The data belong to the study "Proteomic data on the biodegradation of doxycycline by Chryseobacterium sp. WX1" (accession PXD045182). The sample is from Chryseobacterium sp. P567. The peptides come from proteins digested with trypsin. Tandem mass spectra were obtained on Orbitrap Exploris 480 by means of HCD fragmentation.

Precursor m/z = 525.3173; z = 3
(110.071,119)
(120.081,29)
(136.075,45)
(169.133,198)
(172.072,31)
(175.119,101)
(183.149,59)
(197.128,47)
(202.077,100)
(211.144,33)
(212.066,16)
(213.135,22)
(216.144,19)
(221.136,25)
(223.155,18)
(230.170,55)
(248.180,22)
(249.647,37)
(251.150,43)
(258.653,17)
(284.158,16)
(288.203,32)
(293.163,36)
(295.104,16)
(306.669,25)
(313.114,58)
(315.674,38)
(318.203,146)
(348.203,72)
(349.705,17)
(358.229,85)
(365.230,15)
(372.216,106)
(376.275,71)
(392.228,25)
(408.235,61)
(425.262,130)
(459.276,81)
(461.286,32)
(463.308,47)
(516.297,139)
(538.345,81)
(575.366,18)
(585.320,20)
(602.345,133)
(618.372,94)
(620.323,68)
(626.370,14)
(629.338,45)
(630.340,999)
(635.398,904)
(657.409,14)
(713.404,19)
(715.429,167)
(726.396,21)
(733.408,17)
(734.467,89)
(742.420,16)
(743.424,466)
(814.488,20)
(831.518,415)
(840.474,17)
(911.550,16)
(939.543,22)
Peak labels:
- 110.071: immonium H
- 169.133: internal PV-28
- 172.072: internal GN
- 175.119: y(1)
- 183.149: internal LP-28
- 197.128: internal PV
- 211.144: internal LP
- 213.135: y(3)^2
- 223.155: internal LH-28
- 230.170: whole tag
- 251.150: internal LH
- 288.203: y(2)
- 318.203: y(5)^2
- 348.203: internal PLH
- 358.229: b(1)
- 408.235: y(3)-17
- 425.262: y(3)
- 459.276: b(2)
- 461.286: internal PLHL
- 516.297: b(3)
- 538.345: y(4)
- 602.345: a(4)
- 618.372: y(5)-17
- 630.340: b(4)
- 635.398: y(5)
- 657.409: internal PVPLHL
- 715.429: a(5)
- 726.396: b(5)-17
- 734.467: y(6)
- 743.424: b(5)
- 814.488: y(7)-17
- 831.518: y(7)
- 840.474: b(6)
- 911.550: a(7)
- 939.543: b(7)
Potential peptides: {"(+229.16)-QTGNLPVPLHLR": 0.99}
PTMs: a TMT 6/10/11-plex tag on the N-terminus
Molecular formula: C68[13C]4H121N20[15N]O18
Explained intensity: 83%
Bonds covered: 11 of 11
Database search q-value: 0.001
Observed mass: 1572.930 Da
Stretches of unproven order: none